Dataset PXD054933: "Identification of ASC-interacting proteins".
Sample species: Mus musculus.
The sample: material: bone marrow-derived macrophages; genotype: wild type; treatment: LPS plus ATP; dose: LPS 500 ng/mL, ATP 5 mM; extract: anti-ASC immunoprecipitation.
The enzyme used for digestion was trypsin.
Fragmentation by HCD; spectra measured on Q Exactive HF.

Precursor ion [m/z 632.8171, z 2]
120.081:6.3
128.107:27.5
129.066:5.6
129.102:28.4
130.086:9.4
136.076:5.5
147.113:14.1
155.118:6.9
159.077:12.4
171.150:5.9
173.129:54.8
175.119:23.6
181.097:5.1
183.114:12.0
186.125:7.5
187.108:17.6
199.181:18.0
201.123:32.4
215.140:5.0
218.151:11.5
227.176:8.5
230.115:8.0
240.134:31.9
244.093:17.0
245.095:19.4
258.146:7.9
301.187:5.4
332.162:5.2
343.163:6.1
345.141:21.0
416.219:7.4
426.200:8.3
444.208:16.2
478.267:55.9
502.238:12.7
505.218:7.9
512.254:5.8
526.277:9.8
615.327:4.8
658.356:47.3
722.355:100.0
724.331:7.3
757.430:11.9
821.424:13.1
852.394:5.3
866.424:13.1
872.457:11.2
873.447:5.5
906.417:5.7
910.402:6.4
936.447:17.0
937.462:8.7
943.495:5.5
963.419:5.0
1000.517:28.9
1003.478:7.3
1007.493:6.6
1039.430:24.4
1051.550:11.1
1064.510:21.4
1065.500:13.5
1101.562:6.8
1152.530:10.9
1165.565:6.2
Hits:
1. VTGADVPM(+15.99)PYAK [almost certain, 99%]
PTMs: oxidation on M8 | Chemical formula: C56H89N13O18S | Calculated monoisotopic mass: 1263.6169 Da | Mass error: +2.2 ppm | Explained intensity: 68% | Protein's organism: Mus musculus
Fragment assignments: 722.36 -> y6; 478.27 -> y4; 173.13 -> a2; 658.36 -> y6-CH4SO; 201.12 -> b2; 240.13 -> b3-H2O; 1000.52 -> y10-CH4SO; 129.10 -> y1-H2O; 1064.51 -> y10; 345.14 -> internal-TGAD; 245.10 -> internal-PM(+15.99); 244.09 -> internal-GAD; 936.45 -> y8; 444.21 -> b5; 147.11 -> y1; 821.42 -> y7; 159.08 -> internal-TG; 183.11 -> b2-H2O; 757.43 -> y7-CH4SO; 218.15 -> y2; 872.46 -> y8-CH4SO; 130.09 -> y1-NH3; 426.20 -> b5-H2O; 230.12 -> internal-TGA; 258.15 -> b3; 1101.56 -> y11-CH4SO; 1007.49 -> y9; 1165.57 -> y11; 343.16 -> internal-GADV; 129.07 -> internal-GA; 943.50 -> y9-CH4SO; 136.08 -> imm(Y); 332.16 -> internal-PYA